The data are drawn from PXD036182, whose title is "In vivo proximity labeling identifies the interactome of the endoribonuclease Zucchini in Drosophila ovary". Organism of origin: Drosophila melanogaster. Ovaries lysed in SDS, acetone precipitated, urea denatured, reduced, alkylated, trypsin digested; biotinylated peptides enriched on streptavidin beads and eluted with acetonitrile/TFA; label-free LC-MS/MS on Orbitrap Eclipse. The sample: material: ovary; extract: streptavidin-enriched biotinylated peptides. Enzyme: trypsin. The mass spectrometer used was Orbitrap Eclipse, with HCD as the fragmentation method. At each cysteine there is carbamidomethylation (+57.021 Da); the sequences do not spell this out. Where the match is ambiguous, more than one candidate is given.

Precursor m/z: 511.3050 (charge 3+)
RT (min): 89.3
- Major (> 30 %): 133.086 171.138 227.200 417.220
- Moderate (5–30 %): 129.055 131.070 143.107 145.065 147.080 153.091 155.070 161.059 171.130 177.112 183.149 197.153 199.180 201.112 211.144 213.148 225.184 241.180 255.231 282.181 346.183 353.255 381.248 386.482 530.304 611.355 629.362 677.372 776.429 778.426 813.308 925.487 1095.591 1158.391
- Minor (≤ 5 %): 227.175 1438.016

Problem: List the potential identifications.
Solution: LIPIAVFTFLAGNR 0.99

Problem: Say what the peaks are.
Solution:
y4: 417.220
a2: 199.180
y3: 346.183
y5: 530.304
int. PIA: 282.181
y10: 1095.591
y8: 925.487
y6: 677.372
y7: 778.426
int. PIAVFT: 629.362
int. PIAV: 381.248
b2: 227.175

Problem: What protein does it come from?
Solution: Dolichyl-diphosphooligosaccharide--protein glycosyltransferase subunit 2 (OstDelta, Q7K110), residues 605 to 618.